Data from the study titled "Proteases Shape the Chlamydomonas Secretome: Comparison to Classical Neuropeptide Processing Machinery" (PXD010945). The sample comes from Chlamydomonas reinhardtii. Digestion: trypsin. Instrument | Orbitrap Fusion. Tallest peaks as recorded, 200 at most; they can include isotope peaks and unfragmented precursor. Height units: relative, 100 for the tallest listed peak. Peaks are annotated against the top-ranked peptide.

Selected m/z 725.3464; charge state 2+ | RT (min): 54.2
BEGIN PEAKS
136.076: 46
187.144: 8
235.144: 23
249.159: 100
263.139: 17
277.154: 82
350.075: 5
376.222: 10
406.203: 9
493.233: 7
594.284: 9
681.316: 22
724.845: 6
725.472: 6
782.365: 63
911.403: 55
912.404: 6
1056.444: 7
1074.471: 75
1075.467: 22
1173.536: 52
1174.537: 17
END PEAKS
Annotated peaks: 406.203 [y4], 493.233 [y5 +S], 594.284 [y6 +T], 681.316 [y7 +S], 782.365 [y8 +T], 911.403 [y9 +E], 1074.471 [y10 +Y], 1173.536 [y11 +V], 277.154 [b2 +LY], 376.222 [b3 +V], 1056.444 [y10-H2O], 249.159 [a2], 235.144 [internal YV-CO], 263.139 [internal YV], 136.076 [imm. Y], 912.404 [y9+i], 1075.467 [y10+i], 1174.537 [y11+i]
Assignment: LYVYETSTSGSSR [0.99]
Calculated mass: 1448.6783 Da
Precursor mass error: -0.1 ppm
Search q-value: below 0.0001
Protein: Anamorsin homolog (CHLRE_11g475350v5, A0A2K3D8B6)
Position in protein: 77-89
Protein's organism: Chlamydomonas reinhardtii
Order taken from the database: L1-Y2, G10-R13